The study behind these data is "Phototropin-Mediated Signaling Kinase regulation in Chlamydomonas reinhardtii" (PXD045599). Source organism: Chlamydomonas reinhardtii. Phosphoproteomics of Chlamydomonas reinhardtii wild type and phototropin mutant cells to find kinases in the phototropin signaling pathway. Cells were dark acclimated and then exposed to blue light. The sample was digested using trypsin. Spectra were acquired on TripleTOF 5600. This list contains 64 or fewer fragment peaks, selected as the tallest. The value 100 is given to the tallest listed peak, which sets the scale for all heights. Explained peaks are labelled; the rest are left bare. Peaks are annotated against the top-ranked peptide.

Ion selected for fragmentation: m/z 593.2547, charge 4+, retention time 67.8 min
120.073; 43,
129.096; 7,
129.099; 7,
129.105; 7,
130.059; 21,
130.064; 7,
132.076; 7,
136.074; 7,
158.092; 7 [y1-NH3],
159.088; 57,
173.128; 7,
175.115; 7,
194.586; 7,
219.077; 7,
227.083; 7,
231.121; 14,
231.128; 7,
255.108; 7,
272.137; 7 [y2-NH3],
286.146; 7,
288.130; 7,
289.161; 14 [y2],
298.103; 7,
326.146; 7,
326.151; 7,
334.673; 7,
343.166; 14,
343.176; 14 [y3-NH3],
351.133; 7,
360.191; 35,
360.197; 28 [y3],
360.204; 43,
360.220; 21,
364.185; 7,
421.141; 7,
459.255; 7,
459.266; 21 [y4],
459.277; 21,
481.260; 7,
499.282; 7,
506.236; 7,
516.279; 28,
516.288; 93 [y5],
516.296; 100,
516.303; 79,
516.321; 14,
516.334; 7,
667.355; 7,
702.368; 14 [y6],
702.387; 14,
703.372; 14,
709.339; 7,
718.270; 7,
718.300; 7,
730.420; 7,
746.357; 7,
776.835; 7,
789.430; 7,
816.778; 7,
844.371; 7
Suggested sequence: LTGKHETS(ph)S(ph)MSDFSWGVANR (0.10); alternatively LTGKHETS(ph)SMS(ph)DFSWGVANR (0.05); alternatively LTGKHETSS(ph)MS(ph)DFSWGVANR (0.05); alternatively LTGKHETSSMS(ph)DFS(ph)WGVANR (0.05)
Too few site-determining ions to place the modification firmly.
Neutral mass: 2368.990 Da